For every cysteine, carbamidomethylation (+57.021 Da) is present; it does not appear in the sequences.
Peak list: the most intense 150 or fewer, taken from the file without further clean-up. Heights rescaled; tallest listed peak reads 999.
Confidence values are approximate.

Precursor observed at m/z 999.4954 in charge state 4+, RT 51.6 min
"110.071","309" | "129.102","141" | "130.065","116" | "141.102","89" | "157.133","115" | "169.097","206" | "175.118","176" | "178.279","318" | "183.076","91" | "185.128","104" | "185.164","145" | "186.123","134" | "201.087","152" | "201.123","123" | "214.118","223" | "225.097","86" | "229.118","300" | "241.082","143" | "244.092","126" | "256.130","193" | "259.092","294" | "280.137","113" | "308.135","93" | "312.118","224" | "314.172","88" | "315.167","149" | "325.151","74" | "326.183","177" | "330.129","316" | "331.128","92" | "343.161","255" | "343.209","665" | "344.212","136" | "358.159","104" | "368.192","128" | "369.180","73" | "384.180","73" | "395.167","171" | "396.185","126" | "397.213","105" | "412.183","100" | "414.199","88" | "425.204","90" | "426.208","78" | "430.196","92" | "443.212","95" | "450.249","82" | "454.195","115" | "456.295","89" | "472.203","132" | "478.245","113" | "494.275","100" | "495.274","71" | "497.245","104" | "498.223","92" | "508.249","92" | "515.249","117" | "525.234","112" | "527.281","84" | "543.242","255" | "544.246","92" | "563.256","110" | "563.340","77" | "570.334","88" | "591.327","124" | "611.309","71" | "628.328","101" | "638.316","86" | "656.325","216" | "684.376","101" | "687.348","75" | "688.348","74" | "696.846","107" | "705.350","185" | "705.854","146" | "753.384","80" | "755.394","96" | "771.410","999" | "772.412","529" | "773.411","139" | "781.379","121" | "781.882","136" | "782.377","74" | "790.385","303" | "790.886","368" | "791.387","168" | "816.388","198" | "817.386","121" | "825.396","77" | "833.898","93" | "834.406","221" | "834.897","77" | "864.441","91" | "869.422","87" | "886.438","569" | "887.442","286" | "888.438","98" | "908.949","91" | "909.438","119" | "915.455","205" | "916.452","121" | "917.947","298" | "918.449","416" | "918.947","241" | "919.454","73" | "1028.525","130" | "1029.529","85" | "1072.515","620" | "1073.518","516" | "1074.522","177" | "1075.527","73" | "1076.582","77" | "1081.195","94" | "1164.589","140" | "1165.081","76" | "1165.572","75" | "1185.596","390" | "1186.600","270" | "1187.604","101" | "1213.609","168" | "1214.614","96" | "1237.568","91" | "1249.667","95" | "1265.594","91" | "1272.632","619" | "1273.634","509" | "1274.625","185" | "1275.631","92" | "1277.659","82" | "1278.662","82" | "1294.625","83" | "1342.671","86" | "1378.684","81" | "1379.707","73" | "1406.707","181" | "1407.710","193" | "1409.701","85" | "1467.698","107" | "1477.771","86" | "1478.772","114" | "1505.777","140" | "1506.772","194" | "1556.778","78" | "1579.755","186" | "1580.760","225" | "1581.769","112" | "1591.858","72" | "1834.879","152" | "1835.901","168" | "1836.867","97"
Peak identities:
ion	m/z
imm. H	110.071
int. PA-CO	141.102
int. AL-CO	157.133
int. PA	169.097
y1	175.118
int. EA-H2O	183.076
int. AL	185.128
a3	186.123
int. EA	201.087
int. SL	201.123
b3	214.118
int. HS	225.097
int. VE	229.118
int. EE-H2O	241.082
int. EN	244.092
int. PAS	256.130
int. EE	259.092
int. P[Oxidation]GH	308.135
int. EEA-H2O	312.118
int. EAL	314.172
a4	315.167
b4-H2O	325.151
y3-NH3	326.183
int. EEA	330.129
b4	343.161
y3	343.209
y3 isotope	344.212
int. VEE	358.159
int. SP[Oxidation]GH	395.167
int. VENS	430.196
int. EEAL	443.212
b5-H2O	454.195
y4	456.295
b5	472.203
int. PPPW	478.245
int. PPWL	494.275
int. P[Oxidation]GHSL	508.249
a6	515.249
b6-H2O	525.234
b6	543.242
b6 isotope	544.246
int. PASP[Oxidation]GH	563.256
y5	570.334
int. PPPWL	591.327
a7	628.328
b7-H2O	638.316
b7	656.325
y6	684.376
y12++	705.350
y12++ isotope	705.854
b8	755.394
y7	771.410
y7 isotope	772.412
y7 2nd isotope	773.411
y14-H2O++	781.379
y14-H2O++ isotope	781.882
y14-H2O++ 2nd isotope	782.377
y14++	790.385
y14++ isotope	790.886
y14++ 2nd isotope	791.387
y15++	833.898
b16++	834.406
y16++	869.422
y8	886.438
y8 isotope	887.442
y8 2nd isotope	888.438
y17-H2O++	908.949
y17-NH3++	909.438
y17++	917.947
y17++ isotope	918.449
y17++ 2nd isotope	918.947
y17++ 3rd isotope	919.454
y9	1072.515
y9 isotope	1073.518
y9 2nd isotope	1074.522
y9 3rd isotope	1075.527
y21++	1164.589
y21++ isotope	1165.081
y10	1185.596
y10 isotope	1186.600
y10 2nd isotope	1187.604
y11	1272.632
y11 isotope	1273.634
y12	1409.701
y14	1579.755
y14 isotope	1580.760
y14 2nd isotope	1581.769
y17	1834.879
Top candidate: GGVEEALVENSVETRPPPWLPASP[Oxidation]GHSLWDSNNIPAR - likely, 75%

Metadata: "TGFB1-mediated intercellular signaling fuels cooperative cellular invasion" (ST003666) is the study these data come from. Taxon: Homo sapiens. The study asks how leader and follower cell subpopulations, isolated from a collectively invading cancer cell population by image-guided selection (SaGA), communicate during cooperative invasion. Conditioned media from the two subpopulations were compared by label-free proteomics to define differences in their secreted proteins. Sample details: material: conditioned medium; strain: follower subpopulation. Protease for the digest: trypsin. Instrument used: Thermo Orbitrap Fusion Lumos Tribrid. Fragmentation used: HCD.